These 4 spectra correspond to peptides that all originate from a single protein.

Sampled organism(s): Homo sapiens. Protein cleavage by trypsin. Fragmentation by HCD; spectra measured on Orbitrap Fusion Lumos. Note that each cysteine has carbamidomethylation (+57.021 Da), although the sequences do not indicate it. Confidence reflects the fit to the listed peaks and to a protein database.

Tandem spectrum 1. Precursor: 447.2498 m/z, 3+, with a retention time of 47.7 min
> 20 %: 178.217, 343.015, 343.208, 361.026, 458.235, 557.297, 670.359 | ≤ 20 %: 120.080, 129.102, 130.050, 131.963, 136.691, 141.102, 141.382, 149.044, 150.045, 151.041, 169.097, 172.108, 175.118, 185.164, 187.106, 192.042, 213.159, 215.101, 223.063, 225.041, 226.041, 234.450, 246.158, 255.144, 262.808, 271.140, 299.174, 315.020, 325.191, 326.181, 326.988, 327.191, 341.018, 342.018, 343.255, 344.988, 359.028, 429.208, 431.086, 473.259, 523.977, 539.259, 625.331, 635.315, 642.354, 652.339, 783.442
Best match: GK(gg)EGAIIVDPAR (very strong)
What each peak is: y1 = 175.12 | y2 = 246.16 | y3 = 343.21 | y3^2+ = 172.11 | y4 = 458.24 | y5 = 557.30 | b3 = 429.21 | b6 = 670.36 | b7 = 783.44 | y3-NH3 = 326.18 | y6-NH3^2+ = 327.19 | b5-H2O = 539.26 | b6-H2O = 652.34 | a6 = 642.35 | internal PA-CO = 141.10 | internal PA = 169.10 | internal IV-CO = 185.16 | internal VD-CO = 187.11 | internal IV = 213.16 | internal VD = 215.10

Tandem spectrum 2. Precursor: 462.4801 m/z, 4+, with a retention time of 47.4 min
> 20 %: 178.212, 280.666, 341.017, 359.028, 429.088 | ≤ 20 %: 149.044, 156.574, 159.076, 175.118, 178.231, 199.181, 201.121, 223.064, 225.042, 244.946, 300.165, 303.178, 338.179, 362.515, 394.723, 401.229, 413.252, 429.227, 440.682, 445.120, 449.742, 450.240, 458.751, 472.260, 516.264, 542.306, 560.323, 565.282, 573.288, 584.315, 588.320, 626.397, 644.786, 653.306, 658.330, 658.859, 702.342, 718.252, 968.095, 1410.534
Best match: K(gg)WLCNDQIDAGTRR (very strong)
What each peak is: y1 = 175.12 | y5 = 560.32 | y5^2+ = 280.67 | y6^2+ = 338.18 | y7^2+ = 394.72 | y8^2+ = 458.75 | y9^2+ = 516.26 | y10^2+ = 573.29 | y11^2+ = 653.31 | b2 = 429.23 | b3 = 542.31 | b4 = 702.34 | y4-NH3 = 472.26 | y6-NH3 = 658.33 | y8-H2O^2+ = 449.74 | y8-NH3^2+ = 450.24 | y11-NH3^2+ = 644.79 | a2 = 401.23

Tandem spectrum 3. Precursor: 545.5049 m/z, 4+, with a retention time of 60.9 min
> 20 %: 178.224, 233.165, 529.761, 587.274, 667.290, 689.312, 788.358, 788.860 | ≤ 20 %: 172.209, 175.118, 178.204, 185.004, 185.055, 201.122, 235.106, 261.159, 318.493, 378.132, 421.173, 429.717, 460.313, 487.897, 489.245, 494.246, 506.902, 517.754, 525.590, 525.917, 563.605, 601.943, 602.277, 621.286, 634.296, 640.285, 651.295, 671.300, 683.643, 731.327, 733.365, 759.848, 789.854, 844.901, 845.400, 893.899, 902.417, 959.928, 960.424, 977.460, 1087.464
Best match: LFDDLK(gg)CDAERENFHR (very strong)
What each peak is: y1 = 175.12 | y6^2+ = 429.72 | y7^2+ = 494.25 | y8^2+ = 529.76 | y9^2+ = 587.27 | y10^2+ = 667.29 | y11^2+ = 788.36 | y11^3+ = 525.92 | y12^2+ = 844.90 | y12^3+ = 563.61 | y13^2+ = 902.42 | y13^3+ = 601.94 | y14^2+ = 959.93 | y14^3+ = 640.29 | y15^3+ = 689.31 | b2 = 261.16 | y13-NH3^2+ = 893.90 | a2 = 233.17 | internal FDD = 378.13 | y13^3+ isotope = 602.28 | y11^2+ isotope = 788.86 | y12^2+ isotope = 845.40 | y14^2+ isotope = 960.42

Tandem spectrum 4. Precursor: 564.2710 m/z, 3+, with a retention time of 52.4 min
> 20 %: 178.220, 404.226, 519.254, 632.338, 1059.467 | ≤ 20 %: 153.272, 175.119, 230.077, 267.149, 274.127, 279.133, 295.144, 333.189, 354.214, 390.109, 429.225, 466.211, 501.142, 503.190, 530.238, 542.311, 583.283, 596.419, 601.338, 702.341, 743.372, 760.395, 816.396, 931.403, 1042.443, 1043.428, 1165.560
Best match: K(gg)WLCNDQIDAGTR (very strong)
What each peak is: y1 = 175.12 | y3 = 333.19 | y4 = 404.23 | y5 = 519.25 | y6 = 632.34 | y7 = 760.40 | b2 = 429.23 | b3 = 542.31 | b4 = 702.34 | b6 = 931.40 | b6^2+ = 466.21 | b7 = 1059.47 | b7^2+ = 530.24 | y7-NH3 = 743.37 | b7-NH3 = 1042.44 | internal ND = 230.08 | internal CND = 390.11 | internal LCND = 503.19

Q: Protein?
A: Protein unc-45 homolog A (UNC45A, Q9H3U1).

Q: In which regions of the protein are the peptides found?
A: GKEGAIIVDPAR (278-289), LFDDLKCDAERENFHR (378-393), KWLCNDQIDAGTR (532-544), KWLCNDQIDAGTRR (532-545).

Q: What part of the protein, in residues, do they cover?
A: 42 of 944 residues covered (4%).